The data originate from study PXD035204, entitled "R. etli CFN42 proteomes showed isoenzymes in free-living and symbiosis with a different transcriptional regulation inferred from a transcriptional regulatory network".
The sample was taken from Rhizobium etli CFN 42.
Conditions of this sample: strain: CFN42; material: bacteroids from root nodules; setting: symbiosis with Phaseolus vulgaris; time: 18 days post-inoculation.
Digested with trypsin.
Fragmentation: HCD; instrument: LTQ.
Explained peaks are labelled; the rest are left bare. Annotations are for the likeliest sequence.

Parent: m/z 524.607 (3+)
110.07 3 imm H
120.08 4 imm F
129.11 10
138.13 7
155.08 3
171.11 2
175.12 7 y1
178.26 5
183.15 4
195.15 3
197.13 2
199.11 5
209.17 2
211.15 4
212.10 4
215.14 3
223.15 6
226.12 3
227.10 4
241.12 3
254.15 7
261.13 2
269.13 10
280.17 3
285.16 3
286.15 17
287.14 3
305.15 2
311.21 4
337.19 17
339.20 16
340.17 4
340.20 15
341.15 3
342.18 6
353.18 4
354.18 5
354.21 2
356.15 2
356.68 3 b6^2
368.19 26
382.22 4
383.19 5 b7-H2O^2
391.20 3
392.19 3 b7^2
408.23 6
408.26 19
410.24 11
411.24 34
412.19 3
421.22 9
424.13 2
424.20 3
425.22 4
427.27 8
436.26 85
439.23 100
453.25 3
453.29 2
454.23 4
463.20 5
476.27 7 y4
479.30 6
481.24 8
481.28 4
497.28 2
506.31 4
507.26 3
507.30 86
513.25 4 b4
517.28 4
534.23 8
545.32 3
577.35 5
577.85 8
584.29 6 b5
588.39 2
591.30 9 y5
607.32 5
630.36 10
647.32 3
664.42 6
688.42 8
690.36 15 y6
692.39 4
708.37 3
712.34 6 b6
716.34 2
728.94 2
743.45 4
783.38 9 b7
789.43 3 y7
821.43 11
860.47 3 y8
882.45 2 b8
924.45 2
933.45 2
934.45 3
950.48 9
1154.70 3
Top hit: HEFVAQAVVDGLMR
Probability correct: 0.90
Modified residues: none
Chemical formula: C69H110N20O20S
Monoisotopic mass: 1570.7926 Da
Matched intensity: 11%
Bond coverage: 8 of 13
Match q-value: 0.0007
Protein match: 6,7-dimethyl-8-ribityllumazine synthase (ribH2, Q2K6S7)
Residues: 75-88
Stretches of unproven order: H1-V4, G11-M13